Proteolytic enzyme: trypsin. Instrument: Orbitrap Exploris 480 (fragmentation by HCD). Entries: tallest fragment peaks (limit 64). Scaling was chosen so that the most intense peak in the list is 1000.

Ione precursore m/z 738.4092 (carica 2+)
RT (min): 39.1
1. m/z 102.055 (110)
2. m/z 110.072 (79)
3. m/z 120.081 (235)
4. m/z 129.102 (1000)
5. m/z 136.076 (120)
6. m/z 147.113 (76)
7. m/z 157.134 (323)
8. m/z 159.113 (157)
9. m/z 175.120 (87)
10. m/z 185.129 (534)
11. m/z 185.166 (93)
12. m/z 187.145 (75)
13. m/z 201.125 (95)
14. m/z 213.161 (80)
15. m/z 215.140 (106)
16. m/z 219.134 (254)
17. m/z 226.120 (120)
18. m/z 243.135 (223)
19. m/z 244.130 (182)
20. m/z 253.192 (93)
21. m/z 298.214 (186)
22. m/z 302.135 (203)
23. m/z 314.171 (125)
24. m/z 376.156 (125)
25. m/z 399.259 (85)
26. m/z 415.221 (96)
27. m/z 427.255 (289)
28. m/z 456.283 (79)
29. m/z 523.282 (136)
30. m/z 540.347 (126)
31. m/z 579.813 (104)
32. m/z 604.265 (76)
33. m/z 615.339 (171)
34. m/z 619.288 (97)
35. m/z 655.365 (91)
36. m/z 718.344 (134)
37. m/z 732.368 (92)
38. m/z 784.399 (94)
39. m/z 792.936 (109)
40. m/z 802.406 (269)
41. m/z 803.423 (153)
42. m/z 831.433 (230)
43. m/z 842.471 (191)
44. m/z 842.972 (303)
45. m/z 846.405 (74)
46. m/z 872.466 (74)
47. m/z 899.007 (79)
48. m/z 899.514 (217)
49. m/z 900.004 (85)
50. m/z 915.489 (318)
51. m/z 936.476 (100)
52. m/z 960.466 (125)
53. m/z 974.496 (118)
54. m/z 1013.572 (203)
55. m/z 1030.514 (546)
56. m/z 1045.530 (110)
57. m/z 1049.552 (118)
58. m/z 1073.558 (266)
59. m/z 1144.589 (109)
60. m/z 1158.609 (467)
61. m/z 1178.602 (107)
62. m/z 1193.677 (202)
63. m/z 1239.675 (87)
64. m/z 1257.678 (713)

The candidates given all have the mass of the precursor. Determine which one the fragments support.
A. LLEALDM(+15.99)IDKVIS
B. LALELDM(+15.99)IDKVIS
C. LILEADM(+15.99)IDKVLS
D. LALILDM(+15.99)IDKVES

Pick B, LALELDM(+15.99)IDKVIS.

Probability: 99%
Assignments: {"219.134": "y2", "936.476": "y8", "1049.552": "y9", "1178.602": "y10", "185.129": "b2", "298.214": "b3", "427.255": "b4", "540.347": "b5", "655.365": "b6", "802.406": "b7", "915.489": "b8", "1030.514": "b9", "1158.609": "b10", "579.813": "b10^2+", "1257.678": "b11", "201.125": "y2-H2O", "784.399": "b7-H2O", "1193.677": "b11-CH4SO", "1239.675": "b11-H2O", "157.134": "a2", "399.259": "a4", "185.166": "int(VI-CO)", "213.161": "int(VI)", "215.140": "int(LE-CO)", "243.135": "int(LE)", "244.130": "int(DK)", "314.171": "int(ALE)", "376.156": "int(LDM(+15.99))", "456.283": "int(IDKV)", "102.055": "E immonium"}